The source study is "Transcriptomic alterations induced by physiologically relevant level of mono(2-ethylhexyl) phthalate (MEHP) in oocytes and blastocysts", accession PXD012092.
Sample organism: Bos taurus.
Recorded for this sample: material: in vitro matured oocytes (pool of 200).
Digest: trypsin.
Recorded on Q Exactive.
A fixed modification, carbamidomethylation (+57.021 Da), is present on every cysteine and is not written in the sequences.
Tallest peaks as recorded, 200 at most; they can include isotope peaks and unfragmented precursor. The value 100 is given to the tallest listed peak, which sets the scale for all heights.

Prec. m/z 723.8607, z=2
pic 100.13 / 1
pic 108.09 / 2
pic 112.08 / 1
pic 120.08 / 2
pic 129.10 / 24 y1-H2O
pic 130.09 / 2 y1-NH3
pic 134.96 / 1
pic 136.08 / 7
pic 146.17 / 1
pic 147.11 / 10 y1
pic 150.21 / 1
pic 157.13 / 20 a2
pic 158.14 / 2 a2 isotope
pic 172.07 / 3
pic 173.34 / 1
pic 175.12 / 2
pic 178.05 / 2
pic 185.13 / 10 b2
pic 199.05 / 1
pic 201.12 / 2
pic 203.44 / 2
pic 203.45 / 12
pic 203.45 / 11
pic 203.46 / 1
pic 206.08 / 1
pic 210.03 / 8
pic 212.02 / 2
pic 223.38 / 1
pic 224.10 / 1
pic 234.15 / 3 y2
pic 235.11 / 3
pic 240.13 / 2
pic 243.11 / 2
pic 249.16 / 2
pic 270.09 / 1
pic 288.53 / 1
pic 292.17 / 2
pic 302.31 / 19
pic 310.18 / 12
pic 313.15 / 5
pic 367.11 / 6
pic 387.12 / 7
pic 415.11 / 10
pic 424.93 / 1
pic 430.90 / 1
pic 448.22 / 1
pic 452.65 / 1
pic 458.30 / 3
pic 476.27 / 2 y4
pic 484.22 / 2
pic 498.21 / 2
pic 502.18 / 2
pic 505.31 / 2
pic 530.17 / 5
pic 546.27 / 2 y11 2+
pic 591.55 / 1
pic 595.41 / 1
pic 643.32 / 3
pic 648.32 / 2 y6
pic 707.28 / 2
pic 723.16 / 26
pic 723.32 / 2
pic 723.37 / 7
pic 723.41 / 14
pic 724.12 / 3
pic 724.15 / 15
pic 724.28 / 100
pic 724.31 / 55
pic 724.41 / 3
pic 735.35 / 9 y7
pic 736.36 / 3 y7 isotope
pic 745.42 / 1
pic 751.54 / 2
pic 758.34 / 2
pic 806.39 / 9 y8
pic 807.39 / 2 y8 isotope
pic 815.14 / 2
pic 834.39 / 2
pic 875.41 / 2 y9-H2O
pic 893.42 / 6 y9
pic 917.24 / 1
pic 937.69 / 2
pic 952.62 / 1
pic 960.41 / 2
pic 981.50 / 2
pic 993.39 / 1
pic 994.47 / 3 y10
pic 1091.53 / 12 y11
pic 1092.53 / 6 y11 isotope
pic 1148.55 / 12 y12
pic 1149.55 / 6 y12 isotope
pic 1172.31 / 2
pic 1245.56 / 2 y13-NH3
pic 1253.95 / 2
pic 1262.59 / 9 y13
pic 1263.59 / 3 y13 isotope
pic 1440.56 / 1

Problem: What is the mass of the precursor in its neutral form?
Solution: That works out to 1445.707 Da: (m/z − 1.00728) × 2.

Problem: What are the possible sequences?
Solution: AINGPTSASGDEISK (confidence 0.99)

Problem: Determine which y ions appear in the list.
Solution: y1, y2, y4, y6, y7, y8, y9, y10, y11, y12 and y13.